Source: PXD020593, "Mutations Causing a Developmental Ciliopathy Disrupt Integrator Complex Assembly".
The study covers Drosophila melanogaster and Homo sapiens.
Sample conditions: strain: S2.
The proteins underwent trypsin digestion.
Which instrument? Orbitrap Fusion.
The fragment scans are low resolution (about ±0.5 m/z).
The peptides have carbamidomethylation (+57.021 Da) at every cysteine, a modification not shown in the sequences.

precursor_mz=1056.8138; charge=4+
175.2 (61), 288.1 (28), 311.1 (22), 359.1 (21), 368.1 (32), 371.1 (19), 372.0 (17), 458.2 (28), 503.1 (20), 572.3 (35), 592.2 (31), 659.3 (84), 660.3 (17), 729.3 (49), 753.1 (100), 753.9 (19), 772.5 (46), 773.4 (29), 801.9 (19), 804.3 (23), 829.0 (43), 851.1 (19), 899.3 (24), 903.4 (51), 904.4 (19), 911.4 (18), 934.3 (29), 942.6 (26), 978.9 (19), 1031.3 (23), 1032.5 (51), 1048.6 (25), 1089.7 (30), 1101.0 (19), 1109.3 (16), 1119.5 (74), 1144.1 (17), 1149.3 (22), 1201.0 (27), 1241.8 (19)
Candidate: LLPTIAAALQRPADDHLAAEDLDAVQLELEQMLSNVALR [very likely, 90%]
Formula: C184H307N51O60S
Precursor error: +0.0 ppm
Share of listed intensity explained: 39%
Bonds covered: 11 of 38
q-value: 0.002
Measured neutral mass: 4223.226 Da
Order taken from the database: L1-A18, A19-A24, V25-E30
Annotated peaks:
175.2 61 y1
288.1 28 y2
311.1 22 unassigned
359.1 21 y3
368.1 32 unassigned
371.1 19 unassigned
372.0 17 unassigned
458.2 28 y4
503.1 20 unassigned
572.3 35 y5
592.2 31 unassigned
659.3 84 y6
660.3 17 y6 13C
729.3 49 unassigned
753.1 100 unassigned
753.9 19 unassigned
772.5 46 y7
773.4 29 y7 13C
801.9 19 unassigned
804.3 23 unassigned
829.0 43 unassigned
851.1 19 unassigned
899.3 24 unassigned
903.4 51 y8
904.4 19 y8 13C
911.4 18 unassigned
934.3 29 b18++
942.6 26 unassigned
978.9 19 unassigned
1031.3 23 y9
1032.5 51 unassigned
1048.6 25 unassigned
1089.7 30 unassigned
1101.0 19 unassigned
1109.3 16 unassigned
1119.5 74 unassigned
1144.1 17 unassigned
1149.3 22 unassigned
1201.0 27 unassigned
1241.8 19 b24++